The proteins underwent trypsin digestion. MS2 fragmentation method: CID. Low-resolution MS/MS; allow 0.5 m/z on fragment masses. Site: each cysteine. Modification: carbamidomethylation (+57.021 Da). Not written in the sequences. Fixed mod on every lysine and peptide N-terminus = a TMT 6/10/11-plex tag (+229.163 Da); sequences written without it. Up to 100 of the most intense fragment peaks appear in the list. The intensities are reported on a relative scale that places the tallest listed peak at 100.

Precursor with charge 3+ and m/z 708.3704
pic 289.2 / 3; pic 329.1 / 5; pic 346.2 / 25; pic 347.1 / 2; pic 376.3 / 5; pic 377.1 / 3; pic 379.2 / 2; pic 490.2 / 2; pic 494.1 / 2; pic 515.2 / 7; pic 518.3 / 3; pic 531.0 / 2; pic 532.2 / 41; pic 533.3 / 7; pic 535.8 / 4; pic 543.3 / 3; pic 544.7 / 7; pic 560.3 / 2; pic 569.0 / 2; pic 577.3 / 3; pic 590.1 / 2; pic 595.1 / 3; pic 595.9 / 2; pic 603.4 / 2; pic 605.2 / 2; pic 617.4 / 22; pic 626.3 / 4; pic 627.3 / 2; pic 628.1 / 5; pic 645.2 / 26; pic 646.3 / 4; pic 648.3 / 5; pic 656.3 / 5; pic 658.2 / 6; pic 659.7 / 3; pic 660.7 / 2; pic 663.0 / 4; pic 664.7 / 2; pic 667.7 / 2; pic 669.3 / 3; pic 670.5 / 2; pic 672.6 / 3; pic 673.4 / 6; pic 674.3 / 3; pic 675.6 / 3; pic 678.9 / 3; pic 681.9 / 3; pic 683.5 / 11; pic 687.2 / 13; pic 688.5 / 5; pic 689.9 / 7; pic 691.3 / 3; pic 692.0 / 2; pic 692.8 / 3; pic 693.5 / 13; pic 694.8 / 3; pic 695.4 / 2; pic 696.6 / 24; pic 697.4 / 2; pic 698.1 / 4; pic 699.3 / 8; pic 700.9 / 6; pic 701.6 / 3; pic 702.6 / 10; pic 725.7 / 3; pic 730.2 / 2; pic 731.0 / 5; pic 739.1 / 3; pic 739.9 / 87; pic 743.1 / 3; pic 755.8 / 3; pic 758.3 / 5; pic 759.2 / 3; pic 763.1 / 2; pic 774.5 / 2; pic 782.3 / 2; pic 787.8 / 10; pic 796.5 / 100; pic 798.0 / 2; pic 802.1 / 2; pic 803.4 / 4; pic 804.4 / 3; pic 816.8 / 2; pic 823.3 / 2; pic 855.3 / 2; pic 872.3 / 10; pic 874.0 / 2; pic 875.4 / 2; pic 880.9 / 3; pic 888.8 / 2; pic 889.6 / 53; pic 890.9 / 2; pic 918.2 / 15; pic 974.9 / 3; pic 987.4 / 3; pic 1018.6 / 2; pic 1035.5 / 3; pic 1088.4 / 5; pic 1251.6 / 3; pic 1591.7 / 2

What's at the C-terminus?
Arginine, written R.

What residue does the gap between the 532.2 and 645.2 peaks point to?
Difference 113.0, in line with leucine or isoleucine (L/I) (residue mass 113.1).

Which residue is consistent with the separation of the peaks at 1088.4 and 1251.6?
The residue mass of tyrosine (Y) is 163.1, which matches the gap of 163.2.

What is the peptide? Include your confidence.
EALLSDETYNIIWGNR 99%

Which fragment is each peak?
796.5 is b12++, 739.9 is b11++, 889.6 is b13++, 532.2 is y4, 645.2 is y5, 346.2 is y3, 617.4 is b9-H2O++, 918.2 is b14++, 683.5 is b10++, 787.8 is b12-H2O++ or b12-NH3++, 872.3 is y7, 702.6 is prec-H2O+++, 533.3 is y4 isotope, 544.7 is b8++, 758.3 is y6, 656.3 is b4, 1088.4 is b8, 646.3 is y5 isotope, 626.3 is b9++, 289.2 is y2, 1251.6 is b9, 543.3 is b3, 987.4 is b7, 518.3 is y8++, 1035.5 is y8, 1591.7 is b12

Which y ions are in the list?
y2, y3, y4, y5, y6, y7 and y8.

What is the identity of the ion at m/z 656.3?
It is b4 at m/z 656.3: the first 4 residues (EALL), charge 1+.

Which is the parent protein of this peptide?
DGAT1/2-independent enzyme synthesizing storage lipids (Tmem68, Q9D850), residues 201 to 216.

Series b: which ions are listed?
b3, b4, b7, b8, b9, b10, b11, b12, b13 and b14.